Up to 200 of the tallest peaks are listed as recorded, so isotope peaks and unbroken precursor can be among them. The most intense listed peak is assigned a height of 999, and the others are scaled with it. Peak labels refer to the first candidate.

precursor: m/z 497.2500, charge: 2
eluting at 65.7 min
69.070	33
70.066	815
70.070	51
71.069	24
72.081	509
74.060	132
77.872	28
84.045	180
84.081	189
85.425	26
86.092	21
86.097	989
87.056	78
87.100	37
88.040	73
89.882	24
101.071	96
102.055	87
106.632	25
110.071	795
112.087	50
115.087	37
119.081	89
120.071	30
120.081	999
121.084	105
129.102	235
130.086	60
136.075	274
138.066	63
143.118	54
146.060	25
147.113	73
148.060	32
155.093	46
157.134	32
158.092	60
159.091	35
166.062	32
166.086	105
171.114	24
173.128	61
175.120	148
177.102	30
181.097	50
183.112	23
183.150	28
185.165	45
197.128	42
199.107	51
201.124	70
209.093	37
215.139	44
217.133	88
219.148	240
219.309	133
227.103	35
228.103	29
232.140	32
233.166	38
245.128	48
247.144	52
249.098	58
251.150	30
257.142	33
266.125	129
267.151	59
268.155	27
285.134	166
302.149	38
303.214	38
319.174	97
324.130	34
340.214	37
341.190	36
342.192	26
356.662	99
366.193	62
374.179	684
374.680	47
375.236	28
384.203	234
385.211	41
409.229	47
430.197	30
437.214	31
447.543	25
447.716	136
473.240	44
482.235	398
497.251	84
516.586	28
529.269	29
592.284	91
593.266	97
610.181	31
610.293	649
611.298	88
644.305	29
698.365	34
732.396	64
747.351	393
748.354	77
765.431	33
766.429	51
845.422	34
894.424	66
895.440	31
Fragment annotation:
* 175.120 = y(1) +R
* 232.140 = y(2) +G
* 319.174 = y(3) +S
* 482.235 = y(4) +Y
* 610.293 = y(5) +Q
* 747.351 = y(6) +H
* 374.179 = y(6)^2
* 894.424 = y(7) +F
* 447.716 = y(7)^2
* 247.144 = b(2) +VF
* 384.203 = b(3) +H
* 158.092 = y(1)-NH3
* 302.149 = y(3)-NH3
* 592.284 = y(5)-H2O
* 593.266 = y(5)-NH3
* 366.193 = b(3)-H2O
* 219.148 = a(2)
* 497.251 = precursor^2
* 266.125 = int. HQ
* 285.134 = int. FH
* 72.081 = imm(V)
* 84.045 = imm(Q-NH3)
* 101.071 = imm(Q)
* 110.071 = imm(H)
* 112.087 = imm(R-NH3)
* 120.081 = imm(F)
* 136.075 = imm(Y)
* 121.084 = imm(F) isotope
* 374.680 = y(6)^2 isotope
* 611.298 = y(5) isotope
* 748.354 = y(6) isotope
Sequence: VFHQYSGR, 99%
Modified residues: none
Chemical formula: C45H64N14O12
Error: +2.6 ppm
Intensity explained: 56%
Cleavages seen: 7 of 7
Termini: one end was not made by the enzyme

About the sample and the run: The origin of the sample is Homo sapiens. Recorded for this sample: material: medulla oblongata; clinical group: normal. enzyme=trypsin. For these measurements the instrument was Q Exactive HF and fragmentation was done by HCD.